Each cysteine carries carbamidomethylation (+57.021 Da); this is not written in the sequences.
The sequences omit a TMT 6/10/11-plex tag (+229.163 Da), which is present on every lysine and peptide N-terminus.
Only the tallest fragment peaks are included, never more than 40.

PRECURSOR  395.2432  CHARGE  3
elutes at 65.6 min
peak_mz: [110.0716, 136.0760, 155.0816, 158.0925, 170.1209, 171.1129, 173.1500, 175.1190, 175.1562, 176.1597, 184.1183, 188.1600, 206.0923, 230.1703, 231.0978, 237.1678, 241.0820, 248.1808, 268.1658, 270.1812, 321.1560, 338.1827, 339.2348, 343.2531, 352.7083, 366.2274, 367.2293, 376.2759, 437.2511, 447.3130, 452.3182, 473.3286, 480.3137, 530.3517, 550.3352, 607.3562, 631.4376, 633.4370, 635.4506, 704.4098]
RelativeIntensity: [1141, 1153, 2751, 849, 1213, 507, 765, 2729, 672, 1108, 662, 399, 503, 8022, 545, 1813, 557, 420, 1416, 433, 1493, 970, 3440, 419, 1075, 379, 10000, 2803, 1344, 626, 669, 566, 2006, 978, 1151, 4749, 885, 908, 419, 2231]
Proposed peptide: HIPGLVYR (99%)
Chemical formula: C53[13C]4H91N14[15N]O12; Calculated mass: 1182.7076 Da; Matched intensity: 75%; Bonds covered: 7 of 7; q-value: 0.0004; Neutral mass: 1182.708 Da; Order not fixed by the main ion series: none
Ions assigned:
- imm H, 110.0716
- imm Y, 136.0760
- internal PG, 155.0816
- y1-NH3, 158.0925
- internal GL, 171.1129
- y1, 175.1190
- b1++, 184.1183
- cleaved tag, 230.1703
- internal IPG, 268.1658
- internal GLV, 270.1812
- y2-NH3, 321.1560
- y2, 338.1827
- a1, 339.2348
- y6++, 352.7083
- b1, 367.2293
- y3, 437.2511
- a2, 452.3182
- b2, 480.3137
- y4, 550.3352
- y5, 607.3562
- y6, 704.4098

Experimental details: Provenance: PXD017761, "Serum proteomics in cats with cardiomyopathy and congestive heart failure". Derived from Felis catus. The study looks for serum protein biomarkers of feline primary cardiomyopathy with congestive heart failure. Serum from cats with cardiomyopathy and congestive heart failure, cats with asymptomatic cardiomyopathy and healthy cats was compared by TMT-based quantitative proteomics. Each run is a TMT sixplex pool of five samples plus a pooled internal standard. Sample conditions: material: serum. Digestion of the proteins employed trypsin. The mass spectrometer used for acquisition was Q Exactive.